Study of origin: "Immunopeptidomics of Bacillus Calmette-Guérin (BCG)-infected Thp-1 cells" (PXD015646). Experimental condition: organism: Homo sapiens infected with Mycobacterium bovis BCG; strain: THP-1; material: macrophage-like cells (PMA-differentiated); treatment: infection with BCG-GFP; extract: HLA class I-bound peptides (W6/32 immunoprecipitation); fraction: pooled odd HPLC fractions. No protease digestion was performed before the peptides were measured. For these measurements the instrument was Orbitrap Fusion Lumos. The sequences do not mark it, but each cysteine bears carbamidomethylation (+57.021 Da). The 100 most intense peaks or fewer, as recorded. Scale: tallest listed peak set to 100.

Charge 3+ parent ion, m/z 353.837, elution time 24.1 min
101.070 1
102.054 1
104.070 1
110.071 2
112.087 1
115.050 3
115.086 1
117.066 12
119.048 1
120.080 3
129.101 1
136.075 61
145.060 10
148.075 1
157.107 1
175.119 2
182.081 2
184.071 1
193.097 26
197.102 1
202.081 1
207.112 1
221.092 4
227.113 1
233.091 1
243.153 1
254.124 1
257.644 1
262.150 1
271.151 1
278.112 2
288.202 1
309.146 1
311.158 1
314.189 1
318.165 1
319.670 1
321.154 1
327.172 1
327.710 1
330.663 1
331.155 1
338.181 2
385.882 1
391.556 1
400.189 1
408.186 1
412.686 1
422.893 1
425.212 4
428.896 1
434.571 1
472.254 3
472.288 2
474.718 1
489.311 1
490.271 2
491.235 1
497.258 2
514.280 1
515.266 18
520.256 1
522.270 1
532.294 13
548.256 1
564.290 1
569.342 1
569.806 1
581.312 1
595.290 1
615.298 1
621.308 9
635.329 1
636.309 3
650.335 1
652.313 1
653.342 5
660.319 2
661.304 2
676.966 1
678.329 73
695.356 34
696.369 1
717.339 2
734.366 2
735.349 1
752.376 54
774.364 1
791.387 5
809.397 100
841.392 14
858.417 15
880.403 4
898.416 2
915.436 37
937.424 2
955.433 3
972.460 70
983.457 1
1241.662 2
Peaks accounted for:
- y1, 182.081
- y2, 338.181
- y3, 425.212
- y4, 581.312
- y5^2+, 319.670
- y6, 695.356
- y7, 858.417
- y8, 915.436
- y9, 972.460
- b2, 145.060
- b3, 202.081
- y2-NH3, 321.154
- y3-NH3, 408.186
- y4-NH3, 564.290
- y5-NH3, 621.308
- y5-NH3^2+, 311.158
- y6-NH3, 678.329
- y7-NH3, 841.392
- y8-NH3, 898.416
- y9-NH3, 955.433
- b3-H2O, 184.071
- a2, 117.066
- internal GG, 115.050
- internal GY-CO, 193.097
- internal GY, 221.092
- internal GGR, 271.151
- internal GGY, 278.112
- imm(R-NH3), 112.087
- imm(Y), 136.075
Possible identities:
1. SGGYGGRSRY, 99%
Mods: none
Matched intensity: 59%
Precursor neutral mass: 1058.489 Da